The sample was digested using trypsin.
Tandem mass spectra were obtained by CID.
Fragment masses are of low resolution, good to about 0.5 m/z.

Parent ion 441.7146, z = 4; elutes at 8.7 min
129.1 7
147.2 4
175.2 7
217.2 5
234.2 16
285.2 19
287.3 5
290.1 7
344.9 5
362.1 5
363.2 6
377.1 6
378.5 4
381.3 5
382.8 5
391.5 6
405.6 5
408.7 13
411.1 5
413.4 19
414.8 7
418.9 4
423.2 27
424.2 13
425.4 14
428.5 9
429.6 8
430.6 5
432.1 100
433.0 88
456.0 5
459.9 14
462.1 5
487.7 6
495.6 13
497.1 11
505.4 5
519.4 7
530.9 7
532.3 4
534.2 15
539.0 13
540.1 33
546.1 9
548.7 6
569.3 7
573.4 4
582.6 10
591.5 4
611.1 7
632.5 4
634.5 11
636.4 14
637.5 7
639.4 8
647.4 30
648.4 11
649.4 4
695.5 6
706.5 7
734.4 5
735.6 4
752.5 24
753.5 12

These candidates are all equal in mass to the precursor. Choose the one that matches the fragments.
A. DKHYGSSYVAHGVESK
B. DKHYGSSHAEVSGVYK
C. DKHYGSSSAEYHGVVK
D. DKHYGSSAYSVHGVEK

D fits best.

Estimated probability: 99%
Fragment assignments: y4 (432.1); y5(2+) (285.2); y8(2+) (459.9); y10(2+) (539.0); y9(2+) (495.6); b14(3+) or b9-NH3(2+) (497.1); y11(2+) (582.6); y5 (569.3); b13(2+) (695.5); b9(2+) (505.4); b3 (381.3); y1 (147.2)